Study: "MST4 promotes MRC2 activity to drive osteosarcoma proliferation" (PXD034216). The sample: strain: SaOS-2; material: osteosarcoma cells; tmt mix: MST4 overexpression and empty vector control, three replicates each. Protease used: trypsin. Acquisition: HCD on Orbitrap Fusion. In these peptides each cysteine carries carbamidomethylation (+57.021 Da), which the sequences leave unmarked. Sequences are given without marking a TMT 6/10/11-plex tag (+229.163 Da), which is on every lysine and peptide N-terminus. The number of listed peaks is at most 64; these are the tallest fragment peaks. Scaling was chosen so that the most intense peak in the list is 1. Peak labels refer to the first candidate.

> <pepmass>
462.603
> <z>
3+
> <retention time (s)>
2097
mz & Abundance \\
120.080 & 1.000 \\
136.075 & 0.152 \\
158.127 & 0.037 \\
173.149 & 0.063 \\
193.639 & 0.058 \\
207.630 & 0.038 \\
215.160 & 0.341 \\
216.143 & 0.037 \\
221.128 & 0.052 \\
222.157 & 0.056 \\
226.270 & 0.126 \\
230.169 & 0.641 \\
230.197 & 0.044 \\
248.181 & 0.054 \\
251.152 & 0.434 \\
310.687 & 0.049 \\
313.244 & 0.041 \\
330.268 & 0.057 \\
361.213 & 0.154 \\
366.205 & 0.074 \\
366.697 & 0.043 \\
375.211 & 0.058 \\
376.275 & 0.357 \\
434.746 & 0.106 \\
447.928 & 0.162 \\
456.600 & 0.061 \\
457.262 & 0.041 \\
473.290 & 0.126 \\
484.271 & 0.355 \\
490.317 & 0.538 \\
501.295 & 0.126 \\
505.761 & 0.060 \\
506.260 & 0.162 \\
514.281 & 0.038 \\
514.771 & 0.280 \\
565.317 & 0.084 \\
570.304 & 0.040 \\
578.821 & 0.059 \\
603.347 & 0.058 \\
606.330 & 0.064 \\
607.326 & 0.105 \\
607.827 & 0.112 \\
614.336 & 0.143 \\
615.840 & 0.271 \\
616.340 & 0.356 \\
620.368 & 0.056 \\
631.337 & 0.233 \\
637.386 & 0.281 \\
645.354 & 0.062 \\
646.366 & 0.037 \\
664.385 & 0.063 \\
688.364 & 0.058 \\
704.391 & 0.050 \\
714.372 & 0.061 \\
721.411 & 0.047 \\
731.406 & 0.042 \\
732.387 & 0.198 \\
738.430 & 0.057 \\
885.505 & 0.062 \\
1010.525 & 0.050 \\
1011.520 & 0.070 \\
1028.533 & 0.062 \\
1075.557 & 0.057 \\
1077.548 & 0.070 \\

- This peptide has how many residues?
  It has 7 residues.

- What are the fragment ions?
  imm F 120.08, b1++ 193.64, cleaved tag 230.17, b2++ 251.15, y3-NH3++ 310.69, y4-NH3++ 361.21, b4-H2O++ 366.21, b4-NH3++ 366.70, b4++ 375.21, y1 376.28, y5-NH3++ 434.75, precursor-H2O+++ 456.60, y2-NH3 473.29, b2-NH3 484.27, y2 490.32, b2 501.30, b6++ 505.76, a3 620.37, b3-NH3 631.34, y3 637.39, y4-NH3 721.41, b4-H2O 731.41, b4-NH3 732.39, y4 738.43, y5 885.51, b6 1010.53

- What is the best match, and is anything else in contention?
  RDFTFNK (99%)

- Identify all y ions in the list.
  y1, y2, y3, y4 and y5.

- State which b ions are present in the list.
  b1, b2, b4 and b6.

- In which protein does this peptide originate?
  Lysosomal alpha-glucosidase (GAA, P10253), residues 412 to 418.